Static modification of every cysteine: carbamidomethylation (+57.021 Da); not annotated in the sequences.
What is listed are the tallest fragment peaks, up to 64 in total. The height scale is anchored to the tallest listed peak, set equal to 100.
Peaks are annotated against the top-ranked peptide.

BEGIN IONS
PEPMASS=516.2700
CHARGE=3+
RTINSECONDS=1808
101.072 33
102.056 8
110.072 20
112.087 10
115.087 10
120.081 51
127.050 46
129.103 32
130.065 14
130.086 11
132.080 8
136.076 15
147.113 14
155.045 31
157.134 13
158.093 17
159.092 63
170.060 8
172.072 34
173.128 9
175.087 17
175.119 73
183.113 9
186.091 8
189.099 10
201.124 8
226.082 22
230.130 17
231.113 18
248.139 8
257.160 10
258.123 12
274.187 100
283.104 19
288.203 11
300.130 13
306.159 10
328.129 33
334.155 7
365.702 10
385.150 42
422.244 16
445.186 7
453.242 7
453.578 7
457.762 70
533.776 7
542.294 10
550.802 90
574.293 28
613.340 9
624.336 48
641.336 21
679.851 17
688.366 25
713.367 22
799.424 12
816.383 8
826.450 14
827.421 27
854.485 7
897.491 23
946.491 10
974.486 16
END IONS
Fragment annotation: y1 (175.119); y2 (274.187); y5 (574.293); y6^2 (365.702); y7^2 (422.244); y8^2 (457.762); y9^2 (550.802); y10^2 (624.336); y11^2 (688.366); b2 (172.072); b3 (300.130); y1-NH3 (158.093); y2-NH3 (257.160); y6-NH3 (713.367); y7-NH3 (826.450); y8-NH3 (897.491); y9-NH3^2 (542.294); y11-NH3^2 (679.851); b2-NH3 (155.045); b3-NH3 (283.104); internal-WA-CO (230.130); internal-WA (258.123); internal-FW-CO (306.159); internal-FW (334.155); imm(Q) (101.072); imm(E) (102.056); imm(R-NH3) (112.087); imm(F) (120.081); imm(W) (159.092)
Best candidate: GNQFWAIRGNEVR
Posterior probability: 99%
Mods: none
Molecular formula: C68H103N23O19
Monoisotopic mass: 1545.7801 Da
Precursor error: +5.2 ppm
Cleavages seen: 9 of 12
From protein: Stromelysin-1 (MMP3, P08254)
Residues: 357-369
Organism: Homo sapiens
Measured neutral mass: 1545.788 Da
Order not fixed by the main ion series: G1-N2, G9-E11

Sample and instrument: This sample is of Homo sapiens origin. Protein cleavage by trypsin. Method used for fragmentation: HCD.